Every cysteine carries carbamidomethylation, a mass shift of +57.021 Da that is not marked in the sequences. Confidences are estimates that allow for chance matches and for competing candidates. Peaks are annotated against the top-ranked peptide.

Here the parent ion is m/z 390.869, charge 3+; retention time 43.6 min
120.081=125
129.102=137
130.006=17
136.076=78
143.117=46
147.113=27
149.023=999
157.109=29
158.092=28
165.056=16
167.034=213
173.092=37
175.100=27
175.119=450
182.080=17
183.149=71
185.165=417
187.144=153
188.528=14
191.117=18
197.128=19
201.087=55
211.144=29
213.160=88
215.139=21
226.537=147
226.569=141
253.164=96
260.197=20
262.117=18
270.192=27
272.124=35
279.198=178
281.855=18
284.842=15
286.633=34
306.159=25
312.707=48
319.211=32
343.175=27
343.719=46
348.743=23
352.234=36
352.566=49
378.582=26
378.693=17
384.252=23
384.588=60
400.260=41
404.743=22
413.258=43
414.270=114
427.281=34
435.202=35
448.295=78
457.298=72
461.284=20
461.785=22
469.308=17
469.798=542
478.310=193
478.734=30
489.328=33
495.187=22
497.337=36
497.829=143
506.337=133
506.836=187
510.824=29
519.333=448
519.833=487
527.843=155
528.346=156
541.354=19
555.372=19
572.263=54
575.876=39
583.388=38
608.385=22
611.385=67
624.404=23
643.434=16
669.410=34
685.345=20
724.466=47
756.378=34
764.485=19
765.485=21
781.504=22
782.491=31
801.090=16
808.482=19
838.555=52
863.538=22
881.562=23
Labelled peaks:
175.119 → y1
306.159 → y2
435.202 → y3
572.263 → y4
286.633 → y4++
685.345 → y5
343.175 → y5++
756.378 → y6
378.693 → y6++
478.734 → y8++
215.139 → b2
157.109 → y1-H2O
158.092 → y1-NH3
197.128 → b2-H2O
187.144 → a2
Call: TIAEALHEMR
Estimated confidence: 90%
Also possible: none close
Elemental formula: C49H83N15O16S | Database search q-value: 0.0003 | Precursor neutral mass: 1169.585 Da

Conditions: Organism(s): Fervidobacterium changbaicum. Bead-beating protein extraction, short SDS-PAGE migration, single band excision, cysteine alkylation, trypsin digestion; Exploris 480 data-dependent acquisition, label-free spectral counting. Recorded for this sample: strain: CBS-1; genome: CP026721. The proteins had been digested by trypsin. What were the spectra measured on? Orbitrap Exploris 480.